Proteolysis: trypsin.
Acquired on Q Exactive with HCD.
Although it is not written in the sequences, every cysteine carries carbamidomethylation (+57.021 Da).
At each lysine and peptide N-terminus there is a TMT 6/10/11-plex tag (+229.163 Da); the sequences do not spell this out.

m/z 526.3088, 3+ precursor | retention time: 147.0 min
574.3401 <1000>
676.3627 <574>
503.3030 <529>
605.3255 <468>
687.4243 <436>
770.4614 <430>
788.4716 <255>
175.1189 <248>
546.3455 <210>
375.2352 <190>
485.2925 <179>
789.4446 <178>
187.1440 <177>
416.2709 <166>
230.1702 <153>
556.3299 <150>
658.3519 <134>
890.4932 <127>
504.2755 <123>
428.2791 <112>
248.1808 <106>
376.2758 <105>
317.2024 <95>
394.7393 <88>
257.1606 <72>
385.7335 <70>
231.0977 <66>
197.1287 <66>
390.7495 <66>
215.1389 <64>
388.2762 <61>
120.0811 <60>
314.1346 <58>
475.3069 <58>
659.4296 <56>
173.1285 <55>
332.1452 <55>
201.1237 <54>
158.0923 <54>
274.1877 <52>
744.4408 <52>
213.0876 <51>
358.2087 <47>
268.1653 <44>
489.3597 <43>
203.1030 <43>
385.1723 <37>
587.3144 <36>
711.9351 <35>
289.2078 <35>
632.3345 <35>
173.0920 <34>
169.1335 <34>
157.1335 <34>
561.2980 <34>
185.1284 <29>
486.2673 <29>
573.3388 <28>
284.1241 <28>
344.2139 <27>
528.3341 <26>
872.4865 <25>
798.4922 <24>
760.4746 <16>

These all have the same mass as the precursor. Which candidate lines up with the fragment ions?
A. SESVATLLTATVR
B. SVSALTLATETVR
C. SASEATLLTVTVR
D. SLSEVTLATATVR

Candidate B.

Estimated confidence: confident, 99%
Fragment matches:
ion	m/z
y1	175.1189
y2	274.1877
y3	375.2352
y4	504.2755
y5	605.3255
y6	676.3627
y7	789.4446
y8	890.4932
b1	317.2024
b2	416.2709
b3	503.3030
b4	574.3401
b5	687.4243
b6	788.4716
y1-NH3	158.0923
y2-NH3	257.1606
y3-NH3	358.2087
y4-H2O	486.2673
y5-H2O	587.3144
y6-H2O	658.3519
y8-H2O	872.4865
b3-H2O	485.2925
b4-H2O	556.3299
b6-H2O	770.4614
a1	289.2078
a2	388.2762
a3	475.3069
a4	546.3455
a5	659.4296
a6	760.4746
internal AL-CO	157.1335
internal AT	173.0920
internal TV-CO	173.1285
internal AL	185.1284
internal LT-CO	187.1440
internal LT-H2O	197.1287
internal TV	201.1237
internal TE-CO	203.1030
internal TE-H2O	213.0876
internal LT	215.1389
internal TE	231.0977
internal TET-H2O	314.1346
internal TET	332.1452
cleaved tag	230.1702